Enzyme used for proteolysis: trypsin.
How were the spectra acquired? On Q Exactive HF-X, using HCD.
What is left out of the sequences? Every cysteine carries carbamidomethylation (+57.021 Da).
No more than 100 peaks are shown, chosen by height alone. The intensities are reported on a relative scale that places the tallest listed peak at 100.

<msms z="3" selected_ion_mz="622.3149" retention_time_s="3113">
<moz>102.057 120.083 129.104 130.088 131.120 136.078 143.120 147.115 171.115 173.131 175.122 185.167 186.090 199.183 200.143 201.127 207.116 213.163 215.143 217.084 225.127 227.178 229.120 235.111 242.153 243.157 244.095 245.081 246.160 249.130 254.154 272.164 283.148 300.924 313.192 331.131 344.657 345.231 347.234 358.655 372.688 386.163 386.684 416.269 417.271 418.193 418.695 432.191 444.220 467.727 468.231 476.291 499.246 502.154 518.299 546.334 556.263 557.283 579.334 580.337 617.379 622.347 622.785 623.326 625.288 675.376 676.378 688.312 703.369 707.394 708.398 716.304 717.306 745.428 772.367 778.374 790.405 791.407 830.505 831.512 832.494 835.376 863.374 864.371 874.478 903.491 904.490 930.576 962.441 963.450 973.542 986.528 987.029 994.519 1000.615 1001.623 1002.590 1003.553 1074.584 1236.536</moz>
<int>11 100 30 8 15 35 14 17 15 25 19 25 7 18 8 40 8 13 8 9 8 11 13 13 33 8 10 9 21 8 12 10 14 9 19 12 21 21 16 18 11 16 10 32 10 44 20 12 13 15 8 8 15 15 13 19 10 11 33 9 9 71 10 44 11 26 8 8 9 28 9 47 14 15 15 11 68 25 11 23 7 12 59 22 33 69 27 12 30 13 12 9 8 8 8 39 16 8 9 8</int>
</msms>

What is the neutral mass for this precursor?
From (m/z − 1.00728) × 3 we get 1863.923 Da.

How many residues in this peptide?
The peptide has 16 residues.

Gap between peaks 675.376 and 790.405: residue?
For a gap of 115.029, the match is aspartate (D), with residue mass 115.027.

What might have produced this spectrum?
(pyro)-QHHLGCFVLDEAQSLK (firm, 99%)

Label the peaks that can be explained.
immonium F = 120.083, y8 = 903.491, y7 = 790.405, b7 = 863.374, b6 = 716.304, b8 = 962.441, y1-H2O = 129.104, y8 isotope = 904.490, y6 = 675.376, y7 isotope = 791.407, b7 isotope = 864.371, y5 = 546.334, b6++ = 358.655, y1 = 147.115, b3 = 386.163, y3 = 347.234, b4 = 499.246, b6 isotope = 717.306, b8 isotope = 963.450, b7++ = 432.191, a7 = 835.376, immonium E = 102.057, a6 = 688.312, y1-NH3 = 130.088, y6 isotope = 676.378

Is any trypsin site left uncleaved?
No site was missed.

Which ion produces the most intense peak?
That's immonium F at m/z 120.083, in other words the immonium ion of phenylalanine.

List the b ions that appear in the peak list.
b3, b4, b6, b7 and b8.

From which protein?
ATP-dependent helicase (CNY62_12670, A0A291C135, Brochothrix thermosphacta), residues 705 to 720; it is shared, with other genes numbering 1.